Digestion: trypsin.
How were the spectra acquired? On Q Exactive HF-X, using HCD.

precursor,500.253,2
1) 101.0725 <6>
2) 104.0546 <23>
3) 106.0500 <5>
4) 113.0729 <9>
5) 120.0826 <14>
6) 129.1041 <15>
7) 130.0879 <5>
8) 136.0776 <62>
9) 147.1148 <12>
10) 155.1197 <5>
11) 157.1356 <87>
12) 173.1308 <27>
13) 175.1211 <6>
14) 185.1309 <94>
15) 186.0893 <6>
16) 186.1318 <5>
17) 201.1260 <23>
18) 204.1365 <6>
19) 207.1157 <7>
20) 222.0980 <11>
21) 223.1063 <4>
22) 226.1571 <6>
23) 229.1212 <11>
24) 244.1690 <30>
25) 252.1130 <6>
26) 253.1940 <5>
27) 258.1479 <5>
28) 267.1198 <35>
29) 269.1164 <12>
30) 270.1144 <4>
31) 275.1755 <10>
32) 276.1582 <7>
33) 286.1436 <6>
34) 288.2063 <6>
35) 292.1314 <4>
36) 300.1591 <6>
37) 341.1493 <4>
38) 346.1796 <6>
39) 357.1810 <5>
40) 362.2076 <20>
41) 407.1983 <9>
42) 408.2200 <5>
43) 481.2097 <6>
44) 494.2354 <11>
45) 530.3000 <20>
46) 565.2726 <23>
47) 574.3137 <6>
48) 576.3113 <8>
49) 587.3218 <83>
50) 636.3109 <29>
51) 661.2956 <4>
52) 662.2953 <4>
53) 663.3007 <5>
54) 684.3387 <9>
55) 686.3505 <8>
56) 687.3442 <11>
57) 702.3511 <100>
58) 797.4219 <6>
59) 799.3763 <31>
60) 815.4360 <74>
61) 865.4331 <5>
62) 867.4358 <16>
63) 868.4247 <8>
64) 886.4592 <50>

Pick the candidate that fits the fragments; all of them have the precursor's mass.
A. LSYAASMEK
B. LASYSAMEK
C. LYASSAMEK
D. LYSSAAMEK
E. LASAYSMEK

Best fit: A

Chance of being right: 99%
Ion assignments: 104.0546 is immonium M; 129.1041 is y1-H2O; 130.0879 is y1-NH3; 136.0776 is immonium Y; 147.1148 is y1; 173.1308 is a2; 201.1260 is b2; 258.1479 is y2-H2O; 276.1582 is y2; 346.1796 is b3-H2O; 407.1983 is y3; 494.2354 is y4; 565.2726 is y5; 636.3109 is y6; 799.3763 is y7
Looks chimeric with: IAIDGPASAGK [z=2] - 185.1309 is b2; 204.1365 is y2; 275.1755 is y3; 362.2076 is y4; 530.3000 is y6; 587.3218 is y7; 702.3511 is y8; 815.4360 is y9